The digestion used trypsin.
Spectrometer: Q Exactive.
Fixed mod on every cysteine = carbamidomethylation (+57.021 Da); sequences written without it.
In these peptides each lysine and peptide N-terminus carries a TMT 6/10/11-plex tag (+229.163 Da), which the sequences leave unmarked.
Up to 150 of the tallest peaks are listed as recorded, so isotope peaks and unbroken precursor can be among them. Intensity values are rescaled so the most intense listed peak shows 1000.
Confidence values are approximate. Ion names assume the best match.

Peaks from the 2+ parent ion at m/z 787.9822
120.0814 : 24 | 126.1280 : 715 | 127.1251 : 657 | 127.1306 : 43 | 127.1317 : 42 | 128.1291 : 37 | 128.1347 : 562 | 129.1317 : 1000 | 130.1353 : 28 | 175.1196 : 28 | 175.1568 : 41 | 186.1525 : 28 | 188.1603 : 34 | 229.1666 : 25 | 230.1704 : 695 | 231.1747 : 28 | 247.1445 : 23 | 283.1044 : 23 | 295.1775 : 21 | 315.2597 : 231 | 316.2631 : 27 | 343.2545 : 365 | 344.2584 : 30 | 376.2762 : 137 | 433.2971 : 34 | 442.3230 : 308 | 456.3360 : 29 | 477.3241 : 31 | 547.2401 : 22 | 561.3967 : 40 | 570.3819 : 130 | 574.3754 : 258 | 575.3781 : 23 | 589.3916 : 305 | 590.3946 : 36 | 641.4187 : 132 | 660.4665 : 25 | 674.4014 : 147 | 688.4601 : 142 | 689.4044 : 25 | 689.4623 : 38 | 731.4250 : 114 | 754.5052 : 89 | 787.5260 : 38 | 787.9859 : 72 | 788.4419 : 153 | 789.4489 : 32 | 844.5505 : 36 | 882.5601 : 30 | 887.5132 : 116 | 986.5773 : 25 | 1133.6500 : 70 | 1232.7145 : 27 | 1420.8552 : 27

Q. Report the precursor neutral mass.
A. Neutral mass: 1573.950 Da; formula: (m/z − 1.00728) × 2.

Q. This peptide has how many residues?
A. The peptide is 12 residues long.

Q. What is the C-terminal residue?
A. Lysine (K).

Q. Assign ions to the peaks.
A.
y1+: 376.2762
y2+: 433.2971
y5+: 674.4014
y6+: 731.4250
y8+: 887.5132
y9+: 986.5773
y10+: 1133.6500
y11+: 1232.7145
b1+: 343.2545
b2+: 442.3230
b3+: 589.3916
b4+: 688.4601
b6+: 844.5505
a1+: 315.2597
a3+: 561.3967
a4+: 660.4665
precursor++: 787.9859
internal VF: 247.1445
Imm-F: 120.0814
cleaved tag: 230.1704
reporter: 126.1280
reporter: 127.1251
reporter: 127.1306
reporter: 127.1317
reporter: 128.1291
reporter: 128.1347
reporter: 129.1317
reporter: 130.1353
cleaved tag iso1: 231.1747
a1+ iso1: 316.2631
b1+ iso1: 344.2584
b3+ iso1: 590.3946
b4+ iso1: 689.4623

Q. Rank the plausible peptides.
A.
  IVFVVGGPGSGK, probability 0.99